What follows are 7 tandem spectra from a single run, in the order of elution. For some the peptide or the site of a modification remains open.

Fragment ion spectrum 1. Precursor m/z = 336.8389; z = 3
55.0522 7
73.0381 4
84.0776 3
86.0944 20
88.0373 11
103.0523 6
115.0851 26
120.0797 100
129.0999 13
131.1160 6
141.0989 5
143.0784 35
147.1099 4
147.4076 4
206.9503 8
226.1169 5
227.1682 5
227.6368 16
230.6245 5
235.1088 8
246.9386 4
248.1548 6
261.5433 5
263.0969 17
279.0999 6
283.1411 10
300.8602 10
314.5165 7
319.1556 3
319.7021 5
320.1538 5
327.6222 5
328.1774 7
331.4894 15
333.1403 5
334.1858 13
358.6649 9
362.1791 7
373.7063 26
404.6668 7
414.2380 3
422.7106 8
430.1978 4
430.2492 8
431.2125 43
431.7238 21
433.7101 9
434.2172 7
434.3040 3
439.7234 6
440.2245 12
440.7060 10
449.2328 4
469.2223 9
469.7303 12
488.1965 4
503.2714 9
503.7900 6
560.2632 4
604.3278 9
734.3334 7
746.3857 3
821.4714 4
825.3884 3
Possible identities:
* FDDKEVQK: 85%
* none of these: 15%
Mods: none
Backbone bonds with an ion: 4 of 7
Precursor neutral mass: 1007.495 Da
Fragment assignments:
55.0522 7 n/a
73.0381 4 n/a
84.0776 3 n/a
86.0944 20 n/a
88.0373 11 n/a
103.0523 6 n/a
115.0851 26 n/a
120.0797 100 Imm-F
129.0999 13 n/a
131.1160 6 n/a
141.0989 5 n/a
143.0784 35 n/a
147.1099 4 y1
147.4076 4 n/a
206.9503 8 n/a
226.1169 5 n/a
227.1682 5 n/a
227.6368 16 n/a
230.6245 5 n/a
235.1088 8 a2
246.9386 4 n/a
248.1548 6 n/a
261.5433 5 n/a
263.0969 17 n/a
279.0999 6 n/a
283.1411 10 n/a
300.8602 10 n/a
314.5165 7 n/a
319.1556 3 n/a
319.7021 5 n/a
320.1538 5 n/a
327.6222 5 n/a
328.1774 7 n/a
331.4894 15 n/a
333.1403 5 n/a
334.1858 13 n/a
358.6649 9 b6-H2O++
362.1791 7 n/a
373.7063 26 y6++
404.6668 7 n/a
414.2380 3 n/a
422.7106 8 y7-NH3++
430.1978 4 n/a
430.2492 8 n/a
431.2125 43 y7++
431.7238 21 n/a
433.7101 9 n/a
434.2172 7 n/a
434.3040 3 n/a
439.7234 6 n/a
440.2245 12 n/a
440.7060 10 n/a
449.2328 4 n/a
469.2223 9 n/a
469.7303 12 n/a
488.1965 4 int. DDKE
503.2714 9 n/a
503.7900 6 n/a
560.2632 4 n/a
604.3278 9 n/a
734.3334 7 b6
746.3857 3 n/a
821.4714 4 n/a
825.3884 3 n/a

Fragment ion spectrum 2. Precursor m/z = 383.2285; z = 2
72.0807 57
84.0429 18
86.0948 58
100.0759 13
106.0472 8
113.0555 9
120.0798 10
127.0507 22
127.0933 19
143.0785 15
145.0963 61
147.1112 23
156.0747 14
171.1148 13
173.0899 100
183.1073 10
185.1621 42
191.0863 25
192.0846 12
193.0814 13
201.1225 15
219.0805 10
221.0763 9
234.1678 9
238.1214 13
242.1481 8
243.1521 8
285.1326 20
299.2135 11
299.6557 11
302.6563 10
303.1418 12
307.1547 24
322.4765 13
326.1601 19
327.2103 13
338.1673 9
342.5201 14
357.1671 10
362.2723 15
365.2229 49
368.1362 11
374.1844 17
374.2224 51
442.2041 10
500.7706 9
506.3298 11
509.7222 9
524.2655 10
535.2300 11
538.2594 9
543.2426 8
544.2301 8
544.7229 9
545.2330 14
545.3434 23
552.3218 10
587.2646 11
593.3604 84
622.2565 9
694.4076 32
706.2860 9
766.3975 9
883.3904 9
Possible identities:
* ATSLVFK: 90%
Mods: none
Backbone bonds with an ion: 4 of 6
Precursor neutral mass: 764.442 Da
Fragment assignments:
72.0807 57 Imm-V
84.0429 18 n/a
86.0948 58 Imm-L/I
100.0759 13 n/a
106.0472 8 n/a
113.0555 9 n/a
120.0798 10 Imm-F
127.0507 22 n/a
127.0933 19 n/a
143.0785 15 n/a
145.0963 61 a2
147.1112 23 y1
156.0747 14 n/a
171.1148 13 n/a
173.0899 100 b2
183.1073 10 n/a
185.1621 42 n/a
191.0863 25 n/a
192.0846 12 n/a
193.0814 13 n/a
201.1225 15 n/a
219.0805 10 n/a
221.0763 9 n/a
234.1678 9 n/a
238.1214 13 n/a
242.1481 8 n/a
243.1521 8 n/a
285.1326 20 n/a
299.2135 11 n/a
299.6557 11 n/a
302.6563 10 n/a
303.1418 12 n/a
307.1547 24 n/a
322.4765 13 n/a
326.1601 19 n/a
327.2103 13 n/a
338.1673 9 n/a
342.5201 14 n/a
357.1671 10 n/a
362.2723 15 n/a
365.2229 49 n/a
368.1362 11 n/a
374.1844 17 n/a
374.2224 51 p-H2O++
442.2041 10 n/a
500.7706 9 n/a
506.3298 11 y4
509.7222 9 n/a
524.2655 10 n/a
535.2300 11 n/a
538.2594 9 n/a
543.2426 8 n/a
544.2301 8 n/a
544.7229 9 n/a
545.2330 14 n/a
545.3434 23 n/a
552.3218 10 n/a
587.2646 11 n/a
593.3604 84 y5
622.2565 9 n/a
694.4076 32 y6
706.2860 9 n/a
766.3975 9 n/a
883.3904 9 n/a

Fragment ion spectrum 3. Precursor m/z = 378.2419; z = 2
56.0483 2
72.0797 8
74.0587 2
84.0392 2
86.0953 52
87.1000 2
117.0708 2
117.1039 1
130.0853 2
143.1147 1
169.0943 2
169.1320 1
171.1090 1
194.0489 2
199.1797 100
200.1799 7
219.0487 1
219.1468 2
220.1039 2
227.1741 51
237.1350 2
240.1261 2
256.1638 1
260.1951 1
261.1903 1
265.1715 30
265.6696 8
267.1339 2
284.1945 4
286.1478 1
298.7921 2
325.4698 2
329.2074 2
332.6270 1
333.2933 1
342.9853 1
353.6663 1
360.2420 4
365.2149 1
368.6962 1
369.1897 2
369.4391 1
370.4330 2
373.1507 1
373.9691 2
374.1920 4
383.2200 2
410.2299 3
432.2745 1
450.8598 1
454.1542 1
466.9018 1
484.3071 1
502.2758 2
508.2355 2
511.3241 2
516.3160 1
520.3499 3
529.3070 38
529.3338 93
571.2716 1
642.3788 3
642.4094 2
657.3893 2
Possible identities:
* LIGSIPR: 45%
* none of these: 55%
Precursor neutral mass: 754.469 Da
Fragment assignments:
56.0483 2 n/a
72.0797 8 n/a
74.0587 2 n/a
84.0392 2 n/a
86.0953 52 Imm-L/I
87.1000 2 Imm-L/I 13C
117.0708 2 n/a
117.1039 1 n/a
130.0853 2 n/a
143.1147 1 n/a
169.0943 2 n/a
169.1320 1 n/a
171.1090 1 n/a
194.0489 2 n/a
199.1797 100 a2
200.1799 7 n/a
219.0487 1 n/a
219.1468 2 n/a
220.1039 2 n/a
227.1741 51 b2
237.1350 2 n/a
240.1261 2 n/a
256.1638 1 n/a
260.1951 1 n/a
261.1903 1 n/a
265.1715 30 n/a
265.6696 8 n/a
267.1339 2 n/a
284.1945 4 b3
286.1478 1 n/a
298.7921 2 n/a
325.4698 2 n/a
329.2074 2 n/a
332.6270 1 n/a
333.2933 1 n/a
342.9853 1 n/a
353.6663 1 n/a
360.2420 4 n/a
365.2149 1 n/a
368.6962 1 n/a
369.1897 2 n/a
369.4391 1 n/a
370.4330 2 n/a
373.1507 1 n/a
373.9691 2 n/a
374.1920 4 n/a
383.2200 2 n/a
410.2299 3 n/a
432.2745 1 n/a
450.8598 1 n/a
454.1542 1 n/a
466.9018 1 n/a
484.3071 1 b5
502.2758 2 n/a
508.2355 2 n/a
511.3241 2 n/a
516.3160 1 n/a
520.3499 3 n/a
529.3070 38 y5
529.3338 93 n/a
571.2716 1 n/a
642.3788 3 n/a
642.4094 2 n/a
657.3893 2 n/a

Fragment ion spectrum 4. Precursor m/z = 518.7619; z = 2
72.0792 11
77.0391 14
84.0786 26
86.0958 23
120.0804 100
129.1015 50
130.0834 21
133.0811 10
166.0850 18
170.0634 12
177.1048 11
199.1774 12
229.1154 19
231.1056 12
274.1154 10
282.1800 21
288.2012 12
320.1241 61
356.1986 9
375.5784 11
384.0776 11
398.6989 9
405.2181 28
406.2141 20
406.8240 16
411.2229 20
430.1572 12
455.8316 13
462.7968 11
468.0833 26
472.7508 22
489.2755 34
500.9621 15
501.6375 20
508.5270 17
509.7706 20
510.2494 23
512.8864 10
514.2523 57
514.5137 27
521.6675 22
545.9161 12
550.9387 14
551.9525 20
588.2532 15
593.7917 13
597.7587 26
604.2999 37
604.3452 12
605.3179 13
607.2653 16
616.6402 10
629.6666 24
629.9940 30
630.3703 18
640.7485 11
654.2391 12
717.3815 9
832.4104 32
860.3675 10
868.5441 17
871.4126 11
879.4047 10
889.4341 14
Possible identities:
* FGDLDSNLR: 90%
Mods: none
Backbone bonds with an ion: 6 of 8
Precursor neutral mass: 1035.509 Da
Fragment assignments:
72.0792 11 n/a
77.0391 14 n/a
84.0786 26 n/a
86.0958 23 Imm-L/I
120.0804 100 Imm-F
129.1015 50 n/a
130.0834 21 n/a
133.0811 10 n/a
166.0850 18 n/a
170.0634 12 n/a
177.1048 11 a2
199.1774 12 n/a
229.1154 19 n/a
231.1056 12 n/a
274.1154 10 n/a
282.1800 21 n/a
288.2012 12 y2
320.1241 61 b3
356.1986 9 n/a
375.5784 11 n/a
384.0776 11 n/a
398.6989 9 n/a
405.2181 28 n/a
406.2141 20 n/a
406.8240 16 n/a
411.2229 20 n/a
430.1572 12 n/a
455.8316 13 n/a
462.7968 11 n/a
468.0833 26 n/a
472.7508 22 n/a
489.2755 34 y4
500.9621 15 n/a
501.6375 20 n/a
508.5270 17 n/a
509.7706 20 n/a
510.2494 23 n/a
512.8864 10 n/a
514.2523 57 n/a
514.5137 27 n/a
521.6675 22 n/a
545.9161 12 n/a
550.9387 14 n/a
551.9525 20 n/a
588.2532 15 n/a
593.7917 13 n/a
597.7587 26 n/a
604.2999 37 y5
604.3452 12 n/a
605.3179 13 n/a
607.2653 16 n/a
616.6402 10 n/a
629.6666 24 n/a
629.9940 30 n/a
630.3703 18 n/a
640.7485 11 n/a
654.2391 12 n/a
717.3815 9 y6
832.4104 32 y7
860.3675 10 n/a
868.5441 17 n/a
871.4126 11 y8-H2O
879.4047 10 n/a
889.4341 14 y8

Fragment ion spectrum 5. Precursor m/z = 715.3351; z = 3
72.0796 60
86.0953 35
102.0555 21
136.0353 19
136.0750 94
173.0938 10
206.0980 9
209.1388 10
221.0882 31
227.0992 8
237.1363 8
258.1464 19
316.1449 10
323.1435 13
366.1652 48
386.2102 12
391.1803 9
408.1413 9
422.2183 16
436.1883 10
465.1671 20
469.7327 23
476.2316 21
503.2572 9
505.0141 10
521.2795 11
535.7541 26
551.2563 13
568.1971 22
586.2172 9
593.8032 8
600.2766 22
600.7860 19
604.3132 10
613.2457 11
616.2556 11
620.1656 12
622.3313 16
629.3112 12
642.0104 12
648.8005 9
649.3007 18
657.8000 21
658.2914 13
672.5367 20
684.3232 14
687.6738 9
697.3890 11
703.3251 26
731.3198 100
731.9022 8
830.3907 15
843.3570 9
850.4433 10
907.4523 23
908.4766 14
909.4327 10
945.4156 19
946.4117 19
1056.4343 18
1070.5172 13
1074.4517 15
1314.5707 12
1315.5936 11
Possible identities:
* NAHVVTIDGYEDVPENDEK: 99%
Mods: none
Backbone bonds with an ion: 11 of 18
Precursor neutral mass: 2142.983 Da
Fragment assignments:
72.0796 60 Imm-V
86.0953 35 Imm-L/I
102.0555 21 Imm-E
136.0353 19 n/a
136.0750 94 Imm-Y
173.0938 10 n/a
206.0980 9 n/a
209.1388 10 n/a
221.0882 31 n/a
227.0992 8 n/a
237.1363 8 n/a
258.1464 19 y2-H2O
316.1449 10 n/a
323.1435 13 b3
366.1652 48 y6++
386.2102 12 n/a
391.1803 9 y3
408.1413 9 int. YED
422.2183 16 b4
436.1883 10 n/a
465.1671 20 n/a
469.7327 23 n/a
476.2316 21 n/a
503.2572 9 n/a
505.0141 10 n/a
521.2795 11 b5
535.7541 26 n/a
551.2563 13 n/a
568.1971 22 n/a
586.2172 9 n/a
593.8032 8 n/a
600.2766 22 b11++
600.7860 19 n/a
604.3132 10 b6-H2O
613.2457 11 n/a
616.2556 11 y5-H2O
620.1656 12 n/a
622.3313 16 b6
629.3112 12 n/a
642.0104 12 n/a
648.8005 9 b12-H2O++
649.3007 18 b12-NH3++
657.8000 21 b12++
658.2914 13 n/a
672.5367 20 n/a
684.3232 14 n/a
687.6738 9 n/a
697.3890 11 n/a
703.3251 26 n/a
731.3198 100 y6
731.9022 8 n/a
830.3907 15 y7
843.3570 9 n/a
850.4433 10 b8
907.4523 23 b9
908.4766 14 n/a
909.4327 10 n/a
945.4156 19 y8
946.4117 19 y8 13C
1056.4343 18 y9-H2O
1070.5172 13 b10
1074.4517 15 y9
1314.5707 12 b12
1315.5936 11 n/a

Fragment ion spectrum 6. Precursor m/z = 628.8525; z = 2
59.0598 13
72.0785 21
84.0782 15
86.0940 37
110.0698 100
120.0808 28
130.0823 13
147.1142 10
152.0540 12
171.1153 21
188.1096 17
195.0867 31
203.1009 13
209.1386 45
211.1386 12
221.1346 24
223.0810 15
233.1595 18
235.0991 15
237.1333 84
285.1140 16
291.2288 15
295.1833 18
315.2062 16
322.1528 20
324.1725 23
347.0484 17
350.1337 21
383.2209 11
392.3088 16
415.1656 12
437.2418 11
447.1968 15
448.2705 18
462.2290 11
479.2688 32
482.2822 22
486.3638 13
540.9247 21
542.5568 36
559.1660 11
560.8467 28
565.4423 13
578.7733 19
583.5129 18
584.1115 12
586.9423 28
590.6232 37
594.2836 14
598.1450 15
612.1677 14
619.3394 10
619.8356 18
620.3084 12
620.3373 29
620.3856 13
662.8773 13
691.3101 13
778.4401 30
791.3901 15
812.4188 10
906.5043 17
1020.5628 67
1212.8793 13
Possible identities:
* HVSLLLDQGFK: 99%
Mods: none
Backbone bonds with an ion: 6 of 10
Precursor neutral mass: 1255.690 Da
Fragment assignments:
59.0598 13 n/a
72.0785 21 Imm-V
84.0782 15 n/a
86.0940 37 Imm-L/I
110.0698 100 Imm-H
120.0808 28 Imm-F
130.0823 13 n/a
147.1142 10 y1
152.0540 12 n/a
171.1153 21 n/a
188.1096 17 n/a
195.0867 31 n/a
203.1009 13 n/a
209.1386 45 a2
211.1386 12 n/a
221.1346 24 n/a
223.0810 15 n/a
233.1595 18 n/a
235.0991 15 n/a
237.1333 84 b2
285.1140 16 n/a
291.2288 15 n/a
295.1833 18 n/a
315.2062 16 n/a
322.1528 20 n/a
324.1725 23 b3
347.0484 17 n/a
350.1337 21 n/a
383.2209 11 n/a
392.3088 16 n/a
415.1656 12 n/a
437.2418 11 n/a
447.1968 15 n/a
448.2705 18 n/a
462.2290 11 y4-NH3
479.2688 32 y4
482.2822 22 n/a
486.3638 13 n/a
540.9247 21 n/a
542.5568 36 n/a
559.1660 11 n/a
560.8467 28 n/a
565.4423 13 n/a
578.7733 19 n/a
583.5129 18 n/a
584.1115 12 n/a
586.9423 28 n/a
590.6232 37 n/a
594.2836 14 y5
598.1450 15 n/a
612.1677 14 n/a
619.3394 10 n/a
619.8356 18 n/a
620.3084 12 n/a
620.3373 29 p-NH3++
620.3856 13 n/a
662.8773 13 n/a
691.3101 13 n/a
778.4401 30 b7
791.3901 15 n/a
812.4188 10 n/a
906.5043 17 b8
1020.5628 67 y9
1212.8793 13 n/a

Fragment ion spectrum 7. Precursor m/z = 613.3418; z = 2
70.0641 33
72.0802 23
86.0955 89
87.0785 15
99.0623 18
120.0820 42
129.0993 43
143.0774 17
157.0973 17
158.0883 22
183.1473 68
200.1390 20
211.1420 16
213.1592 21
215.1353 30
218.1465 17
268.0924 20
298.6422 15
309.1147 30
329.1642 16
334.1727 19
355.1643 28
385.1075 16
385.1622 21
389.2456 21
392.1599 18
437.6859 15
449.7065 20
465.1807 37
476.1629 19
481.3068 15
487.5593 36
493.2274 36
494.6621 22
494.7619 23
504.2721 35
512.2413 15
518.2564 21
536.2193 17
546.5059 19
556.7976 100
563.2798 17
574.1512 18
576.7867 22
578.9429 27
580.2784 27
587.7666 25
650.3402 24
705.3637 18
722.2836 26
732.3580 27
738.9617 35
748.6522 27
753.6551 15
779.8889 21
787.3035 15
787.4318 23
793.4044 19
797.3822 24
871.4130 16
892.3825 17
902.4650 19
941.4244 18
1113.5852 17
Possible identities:
* IPLDLNINADK: 90%
Mods: none
Backbone bonds with an ion: 4 of 10
Precursor neutral mass: 1224.669 Da
Fragment assignments:
70.0641 33 Imm-P
72.0802 23 n/a
86.0955 89 Imm-L/I
87.0785 15 n/a
99.0623 18 n/a
120.0820 42 n/a
129.0993 43 n/a
143.0774 17 n/a
157.0973 17 n/a
158.0883 22 n/a
183.1473 68 a2
200.1390 20 n/a
211.1420 16 b2
213.1592 21 n/a
215.1353 30 n/a
218.1465 17 n/a
268.0924 20 n/a
298.6422 15 n/a
309.1147 30 n/a
329.1642 16 y6-NH3++
334.1727 19 n/a
355.1643 28 n/a
385.1075 16 n/a
385.1622 21 n/a
389.2456 21 n/a
392.1599 18 n/a
437.6859 15 n/a
449.7065 20 n/a
465.1807 37 n/a
476.1629 19 n/a
481.3068 15 n/a
487.5593 36 n/a
493.2274 36 n/a
494.6621 22 n/a
494.7619 23 n/a
504.2721 35 n/a
512.2413 15 n/a
518.2564 21 n/a
536.2193 17 n/a
546.5059 19 n/a
556.7976 100 y10++
563.2798 17 n/a
574.1512 18 n/a
576.7867 22 n/a
578.9429 27 n/a
580.2784 27 n/a
587.7666 25 n/a
650.3402 24 n/a
705.3637 18 n/a
722.2836 26 n/a
732.3580 27 n/a
738.9617 35 n/a
748.6522 27 n/a
753.6551 15 n/a
779.8889 21 n/a
787.3035 15 n/a
787.4318 23 y7
793.4044 19 n/a
797.3822 24 n/a
871.4130 16 n/a
892.3825 17 n/a
902.4650 19 y8
941.4244 18 n/a
1113.5852 17 n/a

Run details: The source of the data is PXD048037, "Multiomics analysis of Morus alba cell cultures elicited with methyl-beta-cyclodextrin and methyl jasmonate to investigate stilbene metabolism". Material from Morus alba was analysed. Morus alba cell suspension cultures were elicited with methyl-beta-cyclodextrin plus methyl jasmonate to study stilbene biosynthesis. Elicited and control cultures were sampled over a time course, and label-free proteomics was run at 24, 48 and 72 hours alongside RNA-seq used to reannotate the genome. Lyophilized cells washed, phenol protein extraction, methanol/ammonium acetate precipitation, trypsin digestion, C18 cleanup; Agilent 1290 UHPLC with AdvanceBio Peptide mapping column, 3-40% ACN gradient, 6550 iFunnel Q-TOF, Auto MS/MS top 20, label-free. The sample: material: suspension culture cells; extract: total protein, phenol extraction, tryptic digest; time: 24 h. Enzyme: trypsin. Instrument: 6550 iFunnel Q-TOF LC/MS (fragmentation by CID).